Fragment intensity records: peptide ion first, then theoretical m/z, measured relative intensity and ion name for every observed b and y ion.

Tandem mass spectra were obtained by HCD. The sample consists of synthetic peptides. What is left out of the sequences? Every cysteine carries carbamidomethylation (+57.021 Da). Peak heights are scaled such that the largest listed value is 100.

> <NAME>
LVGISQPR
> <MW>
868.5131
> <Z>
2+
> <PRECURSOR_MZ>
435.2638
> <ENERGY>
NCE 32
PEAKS
175.119 = 3 y1
213.160 = 12 b2
244.135 = 1 y4²⁺
270.181 = 8 b3
272.172 = 6 y2
300.677 = 1 y5²⁺
329.188 = 1 y6²⁺
378.722 = 1 y7²⁺
400.230 = 2 y3
487.262 = 23 y4
600.346 = 5 y5
657.368 = 100 y6
756.436 = 10 y7

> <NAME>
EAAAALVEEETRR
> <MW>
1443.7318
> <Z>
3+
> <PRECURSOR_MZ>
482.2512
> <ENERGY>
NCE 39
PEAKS
175.119 = 60 y1
201.087 = 17 b2
216.638 = 8 y3²⁺
272.124 = 5 b3
281.159 = 8 y4²⁺
331.220 = 3 y2
343.161 = 1 b4
345.680 = 26 y5²⁺
410.201 = 26 y6²⁺
432.268 = 11 y3
459.736 = 72 y7²⁺
516.278 = 80 y8²⁺
551.796 = 100 y9²⁺
561.310 = 7 y4
587.315 = 51 y10²⁺
622.833 = 34 y11²⁺
658.352 = 7 y12²⁺
690.353 = 8 y5
819.396 = 14 y6
884.436 = 2 b9
918.464 = 9 y7
1031.548 = 2 y8

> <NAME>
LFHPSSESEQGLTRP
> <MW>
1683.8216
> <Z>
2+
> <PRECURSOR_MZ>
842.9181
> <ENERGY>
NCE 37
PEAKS
116.071 = 2 y1
261.160 = 2 b2
272.172 = 3 y2
373.219 = 2 y3
398.219 = 48 b3
486.303 = 2 y4
543.325 = 5 y5
644.312 = 6 y12²⁺
671.383 = 11 y6
712.842 = 3 y13²⁺
800.426 = 3 y7
887.458 = 12 y8
1016.501 = 5 y9
1103.533 = 12 y10
1190.565 = 30 y11
1287.618 = 100 y12
1424.676 = 1 y13

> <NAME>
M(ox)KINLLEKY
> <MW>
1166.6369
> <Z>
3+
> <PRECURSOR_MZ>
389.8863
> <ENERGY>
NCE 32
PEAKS
182.081 = 34 y1
195.114 = 8 b3²⁺
276.138 = 27 b2
276.655 = 4 y4²⁺
310.176 = 100 y2
389.222 = 41 b3
390.219 = 12 y6²⁺
439.219 = 51 y3
503.265 = 54 b4
552.303 = 29 y4
616.349 = 34 b5
665.387 = 6 y5

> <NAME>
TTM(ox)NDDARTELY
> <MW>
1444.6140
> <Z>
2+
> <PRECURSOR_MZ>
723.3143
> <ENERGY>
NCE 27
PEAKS
182.081 = 42 y1
203.103 = 31 b2
295.165 = 37 y2
350.138 = 6 b3
461.190 = 6 b8²⁺
464.181 = 5 b4
511.714 = 6 b9²⁺
576.235 = 41 b10²⁺
579.208 = 6 b5
622.267 = 22 y10²⁺
632.777 = 13 b11²⁺
672.790 = 10 y11²⁺
681.357 = 21 y5
694.235 = 4 b6
752.394 = 41 y6
867.421 = 45 y7
921.373 = 10 b8
982.448 = 41 y8
1022.421 = 4 b9
1096.491 = 100 y9
1151.463 = 48 b10
1243.526 = 42 y10
1264.547 = 13 b11
1344.574 = 2 y11

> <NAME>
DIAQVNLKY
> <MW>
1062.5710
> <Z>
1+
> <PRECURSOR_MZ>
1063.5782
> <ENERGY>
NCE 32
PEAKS
229.118 = 78 b2
300.155 = 55 b3
310.176 = 39 y2
423.260 = 13 y3
428.214 = 100 b4
527.282 = 62 b5
537.303 = 38 y4
636.372 = 22 y5
641.325 = 25 b6
754.409 = 35 b7
764.430 = 7 y6
835.467 = 10 y7
882.504 = 1 b8
948.551 = 3 y8